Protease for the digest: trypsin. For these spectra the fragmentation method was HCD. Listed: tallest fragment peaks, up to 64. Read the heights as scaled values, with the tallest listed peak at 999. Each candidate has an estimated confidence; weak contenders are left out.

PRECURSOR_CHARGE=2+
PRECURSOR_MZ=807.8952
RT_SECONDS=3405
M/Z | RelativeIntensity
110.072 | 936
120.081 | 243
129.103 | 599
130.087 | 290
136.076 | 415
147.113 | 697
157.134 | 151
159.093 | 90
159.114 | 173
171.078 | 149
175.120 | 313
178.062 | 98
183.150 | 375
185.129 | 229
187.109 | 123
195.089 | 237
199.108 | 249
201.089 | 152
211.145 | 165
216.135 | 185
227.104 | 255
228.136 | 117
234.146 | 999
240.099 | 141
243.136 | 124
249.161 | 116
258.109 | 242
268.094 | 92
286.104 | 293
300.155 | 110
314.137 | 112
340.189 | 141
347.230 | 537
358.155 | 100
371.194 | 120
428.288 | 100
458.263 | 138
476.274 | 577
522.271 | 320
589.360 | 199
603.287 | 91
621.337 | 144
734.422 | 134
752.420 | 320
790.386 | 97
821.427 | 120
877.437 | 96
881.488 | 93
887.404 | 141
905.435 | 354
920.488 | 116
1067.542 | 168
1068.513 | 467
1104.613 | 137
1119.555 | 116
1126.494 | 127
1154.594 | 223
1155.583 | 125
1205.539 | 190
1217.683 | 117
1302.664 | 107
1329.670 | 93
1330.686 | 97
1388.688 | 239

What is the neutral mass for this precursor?
1613.776 Da, from (m/z − 1.00728) × 2.

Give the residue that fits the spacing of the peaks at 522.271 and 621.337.
The separation is 99.066, consistent with valine (V) at residue mass 99.068.

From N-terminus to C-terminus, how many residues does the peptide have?
14 amino acid residues.

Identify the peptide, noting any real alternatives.
1) PESFSGEFLVPSYR (prob. 99%)

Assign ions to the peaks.
- immonium Y, 136.076
- y(4), 522.271
- y(1), 175.120
- b(2), 227.104
- a(2), 199.108
- immonium F, 120.081
- y(12), 1388.688
- y(10), 1154.594
- y(9), 1067.542
- y(5), 621.337
- y(6), 734.422
- b(3), 314.137
- y(7), 881.488

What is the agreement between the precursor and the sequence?
The calculated m/z is 807.8936, so the error is +2.0 ppm.

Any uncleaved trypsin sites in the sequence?
It has none.

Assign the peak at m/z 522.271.
m/z 522.271 is due to y(4), that is, the last 4 residues (PSYR), charge 1+.